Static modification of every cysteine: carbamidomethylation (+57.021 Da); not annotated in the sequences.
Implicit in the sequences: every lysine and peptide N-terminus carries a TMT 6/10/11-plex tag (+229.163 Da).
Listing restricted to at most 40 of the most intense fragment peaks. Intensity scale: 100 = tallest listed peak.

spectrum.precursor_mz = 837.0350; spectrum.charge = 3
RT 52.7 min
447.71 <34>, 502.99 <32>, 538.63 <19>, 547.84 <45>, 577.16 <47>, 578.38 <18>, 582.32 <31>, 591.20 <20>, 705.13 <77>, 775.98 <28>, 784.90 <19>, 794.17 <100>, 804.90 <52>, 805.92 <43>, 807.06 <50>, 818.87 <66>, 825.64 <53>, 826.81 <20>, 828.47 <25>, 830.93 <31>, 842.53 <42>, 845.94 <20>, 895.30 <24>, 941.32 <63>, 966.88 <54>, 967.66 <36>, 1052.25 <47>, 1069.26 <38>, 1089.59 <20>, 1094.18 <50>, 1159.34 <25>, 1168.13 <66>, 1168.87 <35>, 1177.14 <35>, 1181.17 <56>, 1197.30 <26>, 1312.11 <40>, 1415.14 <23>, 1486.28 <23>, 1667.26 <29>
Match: CCEDTQASMQQVHQCIER [99%]
PTMs: only the fixed ones | Theoretical neutral mass: 2508.0817 Da | Mass error: +0.6 ppm | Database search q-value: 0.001 | Protein match: Protein FAM136A (Fam136a, Q9CR98) | Protein's organism: Mus musculus | Peptide ends: one end was not made by the enzyme
Fragment ions: y4 (577.16) | b8^2 (591.20) | y5 (705.13) | b4-18 or b11-18^2 (775.98) | b11^2 (784.90) | b4 (794.17) | precursor-18^3 (830.93) | b5 (895.30) | y7 (941.32) | b14^2 (966.88) | y8 (1069.26) | b7 (1094.18) | b17-17^2 or b17-18^2 (1159.34) | b17^2 (1168.13) | b8 (1181.17) | y9 (1197.30) | y12 (1486.28) | b12 (1667.26)

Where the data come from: The study covers Homo sapiens and Mus musculus. The sample: material: hippocampus; tmt channels: Ubqln2 knockout and wild type littermates mixed; method: TMT10-plex SPS-MS3, Orbitrap Fusion; fraction: 6. The protease here was trypsin. The fragments were produced by CID. Expect fragment mass errors of up to 0.5 m/z.